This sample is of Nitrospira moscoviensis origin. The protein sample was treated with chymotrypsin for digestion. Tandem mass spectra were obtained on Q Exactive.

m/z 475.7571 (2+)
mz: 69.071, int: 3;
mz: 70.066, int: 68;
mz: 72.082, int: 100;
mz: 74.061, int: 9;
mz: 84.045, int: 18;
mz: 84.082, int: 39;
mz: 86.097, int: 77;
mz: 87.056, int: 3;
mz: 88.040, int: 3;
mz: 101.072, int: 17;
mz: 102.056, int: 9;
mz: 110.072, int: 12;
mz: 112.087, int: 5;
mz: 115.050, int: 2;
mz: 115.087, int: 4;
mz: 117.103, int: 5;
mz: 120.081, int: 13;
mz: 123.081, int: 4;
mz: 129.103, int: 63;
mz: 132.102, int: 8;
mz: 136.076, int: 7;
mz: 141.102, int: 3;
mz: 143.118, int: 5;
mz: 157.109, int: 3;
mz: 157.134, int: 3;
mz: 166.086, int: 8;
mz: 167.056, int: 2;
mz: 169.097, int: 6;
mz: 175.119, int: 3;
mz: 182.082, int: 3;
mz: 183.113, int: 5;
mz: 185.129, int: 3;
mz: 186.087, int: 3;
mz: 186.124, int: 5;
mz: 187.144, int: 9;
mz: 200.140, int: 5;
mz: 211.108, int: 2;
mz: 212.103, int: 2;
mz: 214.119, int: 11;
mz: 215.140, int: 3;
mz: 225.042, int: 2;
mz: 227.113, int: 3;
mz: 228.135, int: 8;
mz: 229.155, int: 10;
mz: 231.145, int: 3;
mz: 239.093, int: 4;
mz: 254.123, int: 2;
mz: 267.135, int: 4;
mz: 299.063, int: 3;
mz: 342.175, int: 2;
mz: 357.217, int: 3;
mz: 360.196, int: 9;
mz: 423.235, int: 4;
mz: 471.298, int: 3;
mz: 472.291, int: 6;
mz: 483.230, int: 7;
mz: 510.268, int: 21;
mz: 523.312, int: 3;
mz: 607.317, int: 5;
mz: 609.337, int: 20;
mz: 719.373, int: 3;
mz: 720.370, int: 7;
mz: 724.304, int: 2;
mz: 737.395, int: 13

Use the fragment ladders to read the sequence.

The neutral mass calculated from the precursor m/z 475.7571 and charge 2+ is 949.500 Da.

Reading from the C-terminal end, the y series starts at water plus a proton (19.018):
y1 166.086: +147.068 = F
y2 267.135: +101.049 = T
y3 423.235: +156.100 = R
y4 510.268: +87.033 = S
y5 609.337: +99.069 = V
y6 737.395: +128.058 = Q
Beyond the last y ion, up to the whole peptide (MH+): 213.11 = a gap, perhaps G + R, or N + V

b series, read from the N-terminus, beginning at a proton (1.007):
b 115.050: +114.043 = maybe N, or G + G
b 214.119: +99.069 = V
b 342.175: +128.056 = Q

What the steps support is [gap 114.043]VQVSRTF; they leave the rest open.

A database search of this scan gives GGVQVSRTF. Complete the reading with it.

GG accounts for the 114.043 gap (calc. 114.043).
Whole peptide: calculated 949.498 Da, measured 949.500.

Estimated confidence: 0.99
Identified fragments:
72.082: imm V
74.061: imm T
84.045: imm Q-NH3
87.056: a2
101.072: imm Q
112.087: imm R-NH3
115.050: b2
120.081: imm F
166.086: y1
186.124: a3
214.119: b3
267.135: y2
342.175: b4
360.196: y6-H2O 2+
423.235: y3
510.268: y4
609.337: y5
720.370: y6-NH3
737.395: y6